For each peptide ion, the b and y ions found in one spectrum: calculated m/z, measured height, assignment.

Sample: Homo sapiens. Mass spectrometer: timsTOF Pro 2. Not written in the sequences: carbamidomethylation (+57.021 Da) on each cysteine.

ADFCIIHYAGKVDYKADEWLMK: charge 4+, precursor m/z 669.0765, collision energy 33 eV
391.237  44 y3, 429.202  25 b7 2+
494.170  23 b4, 510.763  100 y8 2+
577.317  21 y4, 592.294  21 y9 2+
706.359  55 y5, 791.900  41 y13 2+
821.386  26 y6, 827.390  46 b14 2+
891.438  19 b15 2+, 892.423  42 y7
977.480  25 y16 2+, 1020.461  18 b8
1020.518  20 y8, 1034.022  43 y17 2+
1048.991  43 b18 2+, 1090.564  54 y18 2+
1183.582  8 y9, 1276.614  8 b11
1298.609  24 y10, 1397.677  9 y11

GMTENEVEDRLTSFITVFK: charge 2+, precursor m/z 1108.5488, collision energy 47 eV
294.181  34 y2, 393.250  62 y3
494.297  40 y4, 761.313  34 b7
1211.715  12 y10, 1274.568  100 b11

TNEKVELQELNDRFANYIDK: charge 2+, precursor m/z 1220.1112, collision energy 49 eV
538.287  33 y4, 572.304  89 b5
652.330  100 y5, 701.346  66 b6
814.430  80 b7, 1026.537  56 y8
1368.691  19 y11, 1413.686  19 b12

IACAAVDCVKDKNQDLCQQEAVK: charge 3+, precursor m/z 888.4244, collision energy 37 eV
345.159  26 b3, 416.196  86 b4
487.233  61 b5, 586.302  10 b6
666.326  42 b12 2+, 701.329  32 b7
702.378  20 y6, 788.375  13 y13 2+
852.423  49 y14 2+, 862.409  10 y7
1039.486  100 y17 2+, 1090.520  72 y9
1209.546  51 b21 2+, 1218.578  71 y10
1240.072  45 y21 2+, 1259.080  26 b22 2+

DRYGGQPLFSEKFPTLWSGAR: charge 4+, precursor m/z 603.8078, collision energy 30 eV
303.178  19 y3, 339.154  14 b6 2+
387.680  5 b7 2+, 390.210  66 y4
395.714  10 y7 2+, 435.199  10 b3
444.240  20 y8 2+, 492.220  11 b4
517.775  17 y9 2+, 549.242  16 b5
576.289  62 y5, 581.822  13 y10 2+
677.300  100 b6, 689.373  21 y6
689.859  10 y12 2+, 763.375  26 b13 2+
763.394  5 y13 2+, 790.421  19 y7
868.462  13 y15 2+, 887.437  5 b8
887.473  66 y8, 932.491  5 y16 2+
1034.505  5 b9, 1034.542  11 y9
1250.580  5 b11

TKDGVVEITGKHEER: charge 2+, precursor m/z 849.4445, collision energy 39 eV
304.162  54 y2, 345.177  59 b3
402.198  11 b4, 433.204  60 y3
501.267  100 b5, 570.263  60 y4
600.335  59 b6, 698.358  25 y5
729.378  70 b7, 755.379  57 y6
842.462  11 b8, 856.427  70 y7
943.509  11 b9, 969.511  78 y8
1098.554  71 y9, 1128.626  70 b11
1197.622  52 y10, 1296.691  25 y11
1353.712  11 y12, 1394.727  31 b13
1468.739  14 y13

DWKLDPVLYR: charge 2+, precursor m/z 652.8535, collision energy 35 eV
302.114  16 b2, 430.208  9 b3
451.266  7 y3, 543.293  15 b4
550.335  17 y4, 647.388  100 y5
658.320  20 b5, 762.414  25 y6
875.499  30 y7, 1003.594  8 y8

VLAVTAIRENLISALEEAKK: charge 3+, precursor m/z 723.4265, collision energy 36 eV
213.160  31 b2, 275.208  25 y2
284.197  34 b3, 346.245  16 y3
383.265  35 b4, 438.245  36 y8 2+
475.287  6 y4, 484.313  23 b5
534.314  16 b10 2+, 555.350  10 b6
590.856  20 b11 2+, 604.330  29 y5
668.434  6 b7, 717.414  13 y6
750.923  17 y13 2+, 788.451  5 y7
807.465  10 y14 2+, 842.983  22 y15 2+
875.483  47 y8, 893.507  37 y16 2+
943.041  12 y17 2+, 953.578  12 b9
978.560  100 y18 2+, 988.567  13 y9
1035.102  28 y19 2+, 1067.621  5 b10
1101.651  11 y10, 1180.705  30 b11
1215.694  6 y11, 1293.789  5 b12
1380.821  6 b13

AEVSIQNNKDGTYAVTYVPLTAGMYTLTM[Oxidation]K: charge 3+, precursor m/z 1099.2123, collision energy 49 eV
395.196  30 y3, 508.280  66 y4
671.841  29 y12 2+, 710.839  53 b13 2+
746.357  38 b14 2+, 846.415  32 b16 2+
960.453  100 y8, 1099.538  15 b10
1168.592  63 b22 2+, 1342.675  15 y12

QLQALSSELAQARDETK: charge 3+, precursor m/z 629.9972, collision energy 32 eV
424.217  17 y7 2+, 624.315  23 y11 2+
667.831  100 y12 2+, 823.921  37 y15 2+
847.427  20 y7, 918.464  18 y8
1031.548  20 y9, 1247.623  40 y11

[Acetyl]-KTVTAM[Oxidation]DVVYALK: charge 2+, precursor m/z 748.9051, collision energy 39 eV
260.197  36 y2, 272.160  35 b2
331.234  49 y3, 371.229  59 b3
472.277  100 b4, 494.297  14 y4
593.366  16 y5, 692.434  41 y6
805.376  16 b7, 807.461  36 y7
954.496  38 y8, 1025.534  42 y9
1126.581  71 y10, 1225.650  64 y11
1326.697  14 y12

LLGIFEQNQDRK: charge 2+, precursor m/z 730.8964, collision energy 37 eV
284.197  39 b3, 303.214  20 y2
397.281  26 b4, 418.241  43 y3
546.299  26 y4, 660.342  41 y5
788.401  32 y6, 915.493  9 b8
917.444  41 y7, 1064.512  100 y8
1158.579  9 b10, 1177.596  40 y9
1234.617  46 y10, 1347.702  7 y11

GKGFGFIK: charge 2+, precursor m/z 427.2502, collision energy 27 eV
186.124  17 b2, 260.197  29 y2
390.214  43 b4, 407.265  39 y3
447.235  8 b5, 464.287  33 y4
594.303  43 b6, 611.355  21 y5
668.377  100 y6, 707.388  17 b7
796.472  16 y7